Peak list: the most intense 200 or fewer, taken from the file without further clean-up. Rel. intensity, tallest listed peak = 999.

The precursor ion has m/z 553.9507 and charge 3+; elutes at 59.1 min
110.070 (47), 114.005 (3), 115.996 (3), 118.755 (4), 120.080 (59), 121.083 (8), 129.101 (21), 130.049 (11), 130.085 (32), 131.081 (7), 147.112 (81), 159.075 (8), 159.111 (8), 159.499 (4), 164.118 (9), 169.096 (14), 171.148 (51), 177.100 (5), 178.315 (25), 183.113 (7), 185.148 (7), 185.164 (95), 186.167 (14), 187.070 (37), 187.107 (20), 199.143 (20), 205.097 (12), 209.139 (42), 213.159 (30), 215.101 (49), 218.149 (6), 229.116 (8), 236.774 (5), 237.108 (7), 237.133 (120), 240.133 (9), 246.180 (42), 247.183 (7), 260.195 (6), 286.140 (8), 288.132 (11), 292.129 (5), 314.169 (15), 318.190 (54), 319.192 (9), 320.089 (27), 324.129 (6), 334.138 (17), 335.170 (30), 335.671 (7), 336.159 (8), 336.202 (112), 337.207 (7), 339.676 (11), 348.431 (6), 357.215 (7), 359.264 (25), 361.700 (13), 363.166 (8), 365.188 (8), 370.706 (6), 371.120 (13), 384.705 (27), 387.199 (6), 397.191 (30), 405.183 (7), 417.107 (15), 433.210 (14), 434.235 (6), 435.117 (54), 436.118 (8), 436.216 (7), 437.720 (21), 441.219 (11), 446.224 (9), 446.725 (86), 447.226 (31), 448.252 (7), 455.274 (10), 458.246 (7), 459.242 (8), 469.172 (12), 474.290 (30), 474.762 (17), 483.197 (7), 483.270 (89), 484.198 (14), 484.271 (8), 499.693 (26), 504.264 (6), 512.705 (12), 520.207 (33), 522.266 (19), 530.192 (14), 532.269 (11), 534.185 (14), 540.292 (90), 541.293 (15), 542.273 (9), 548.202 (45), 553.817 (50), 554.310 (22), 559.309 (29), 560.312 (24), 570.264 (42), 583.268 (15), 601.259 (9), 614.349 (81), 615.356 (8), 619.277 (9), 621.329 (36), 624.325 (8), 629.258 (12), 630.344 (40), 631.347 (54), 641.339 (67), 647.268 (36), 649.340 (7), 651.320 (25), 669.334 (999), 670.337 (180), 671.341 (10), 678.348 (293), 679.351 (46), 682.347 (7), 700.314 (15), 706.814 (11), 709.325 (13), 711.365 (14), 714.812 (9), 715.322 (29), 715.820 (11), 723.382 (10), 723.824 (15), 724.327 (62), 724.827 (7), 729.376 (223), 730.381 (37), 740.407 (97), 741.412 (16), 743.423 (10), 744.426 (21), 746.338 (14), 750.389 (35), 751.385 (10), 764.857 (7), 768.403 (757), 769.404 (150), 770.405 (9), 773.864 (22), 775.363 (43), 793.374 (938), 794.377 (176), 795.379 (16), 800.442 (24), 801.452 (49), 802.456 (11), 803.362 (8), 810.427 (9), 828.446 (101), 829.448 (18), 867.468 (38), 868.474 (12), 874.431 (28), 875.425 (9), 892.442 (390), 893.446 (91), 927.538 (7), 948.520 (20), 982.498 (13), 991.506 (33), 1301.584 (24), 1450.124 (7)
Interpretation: HVVFGEVVDGM(ox)DIVK
Match confidence: near certain
Also possible: none
Theoretical neutral mass: 1658.8338 Da
Precursor mass error: -2.1 ppm
Matched intensity: 83%
Measured neutral mass: 1658.830 Da
Fragment assignments:
| m/z | ion |
|---|---|
| 110.070 | H immonium |
| 120.080 | F immonium |
| 121.083 | F immonium 13C |
| 129.101 | y1-H2O+ |
| 130.085 | y1-NH3+ |
| 147.112 | y1+ |
| 159.075 | internal GE-CO |
| 171.148 | internal VV-CO |
| 185.164 | internal IV-CO |
| 186.167 | internal IV-CO 13C |
| 187.070 | internal GE |
| 187.107 | internal VD-CO |
| 199.143 | internal VV |
| 205.097 | internal FG |
| 209.139 | a2+ |
| 213.159 | internal IV |
| 215.101 | internal VD |
| 229.116 | internal EV |
| 237.133 | b2+ |
| 246.180 | y2+ |
| 247.183 | y2+ 13C |
| 286.140 | internal GEV |
| 314.169 | internal VVD |
| 318.190 | b3-H2O+ |
| 319.192 | b3-H2O+ 13C |
| 320.089 | internal DGM(ox) |
| 334.138 | internal FGE |
| 335.170 | b6++ |
| 335.671 | b6++ 13C |
| 336.202 | b3+ |
| 337.207 | b3+ 13C |
| 339.676 | y6++ |
| 359.264 | y3+ |
| 384.705 | b7++ |
| 397.191 | y7++ |
| 433.210 | internal VFGE |
| 434.235 | b8++ |
| 435.117 | internal DGM(ox)D |
| 436.118 | internal DGM(ox)D 13C |
| 437.720 | y8-H2O++ |
| 446.725 | y8++ |
| 447.226 | y8++ 13C |
| 455.274 | a4+ |
| 474.290 | y4+ |
| 483.270 | b4+ |
| 484.271 | b4+ 13C |
| 540.292 | b5+ |
| 541.293 | b5+ 13C |
| 614.349 | y6-CH4SO+ |
| 615.356 | y6-CH4SO+ 13C |
| 621.329 | y5+ |
| 641.339 | a6+ |
| 651.320 | b6-H2O+ |
| 669.334 | b6+ |
| 670.337 | b6+ 13C |
| 671.341 | b6+ 13C2 |
| 678.348 | y6+ |
| 679.351 | y6+ 13C |
| 729.376 | y7-CH4SO+ |
| 730.381 | y7-CH4SO+ 13C |
| 740.407 | a7+ |
| 741.412 | a7+ 13C |
| 750.389 | b7-H2O+ |
| 768.403 | b7+ |
| 769.404 | b7+ 13C |
| 770.405 | b7+ 13C2 |
| 775.363 | y7-H2O+ |
| 793.374 | y7+ |
| 794.377 | y7+ 13C |
| 795.379 | y7+ 13C2 |
| 828.446 | y8-CH4SO+ |
| 829.448 | y8-CH4SO+ 13C |
| 867.468 | b8+ |
| 868.474 | b8+ 13C |
| 874.431 | y8-H2O+ |
| 892.442 | y8+ |
| 893.446 | y8+ 13C |
| 982.498 | b9+ |
| 991.506 | y9+ |
| 1301.584 | b12+ |

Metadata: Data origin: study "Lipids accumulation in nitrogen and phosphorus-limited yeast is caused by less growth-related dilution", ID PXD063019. Species listed for the study: Yarrowia lipolytica and Rhodotorula toruloides. The digesting enzyme was trypsin. Fragmentation technique: HCD.